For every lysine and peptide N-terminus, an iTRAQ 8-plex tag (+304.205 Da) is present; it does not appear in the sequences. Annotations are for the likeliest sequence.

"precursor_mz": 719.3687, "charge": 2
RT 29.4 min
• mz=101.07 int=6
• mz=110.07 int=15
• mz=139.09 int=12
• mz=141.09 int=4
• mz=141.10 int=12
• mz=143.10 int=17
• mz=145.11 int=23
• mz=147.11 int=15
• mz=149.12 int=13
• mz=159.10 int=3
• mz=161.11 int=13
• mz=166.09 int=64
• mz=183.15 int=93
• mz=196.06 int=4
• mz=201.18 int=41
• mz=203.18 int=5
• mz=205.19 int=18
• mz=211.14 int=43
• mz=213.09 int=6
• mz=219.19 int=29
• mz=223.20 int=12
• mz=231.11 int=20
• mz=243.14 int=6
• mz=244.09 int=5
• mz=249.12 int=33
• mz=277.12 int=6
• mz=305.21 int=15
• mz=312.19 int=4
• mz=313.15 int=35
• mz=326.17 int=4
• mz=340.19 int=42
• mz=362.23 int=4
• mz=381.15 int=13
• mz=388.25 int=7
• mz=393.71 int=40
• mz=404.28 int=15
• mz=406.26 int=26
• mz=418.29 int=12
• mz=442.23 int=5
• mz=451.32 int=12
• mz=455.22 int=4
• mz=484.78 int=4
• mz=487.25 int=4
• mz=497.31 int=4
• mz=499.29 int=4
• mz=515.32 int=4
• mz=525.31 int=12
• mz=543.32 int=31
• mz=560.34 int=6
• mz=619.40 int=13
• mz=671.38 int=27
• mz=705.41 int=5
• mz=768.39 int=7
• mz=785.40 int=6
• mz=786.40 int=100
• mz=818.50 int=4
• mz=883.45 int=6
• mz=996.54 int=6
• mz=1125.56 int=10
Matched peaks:
166.09 → y1 +F
313.15 → y2 +F
406.26 → b1 +T
543.32 → b2 +H
671.38 → b3 +Q
786.40 → b4 +D
393.71 → b4²⁺
883.45 → b5 +P
442.23 → b5²⁺
996.54 → b6 +I
525.31 → b2-H2O
768.39 → b4-H2O
515.32 → a2
340.19 → PIE internal
381.15 → HQD internal
455.22 → DPIE internal
487.25 → PIEF internal
101.07 → imm Q
110.07 → imm H
305.21 → tag ion
Proposed peptide: THQDPIEFF (99%)
Intensity explained: 46%
Bond coverage: 8 of 8

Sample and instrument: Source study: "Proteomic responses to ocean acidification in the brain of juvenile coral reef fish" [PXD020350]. This one is from Acanthochromis polyacanthus. Experimental condition: material: whole brain; time: juvenile, 5 weeks old; extract: protein, tryptic peptides, SCX fractionated; mixed channels: control and elevated CO2 (short-term, long-term, inter-generational) for sensitive and tolerant parental phenotypes. Cleavage enzyme: trypsin. The mass spectrometer used for acquisition was Q Exactive HF.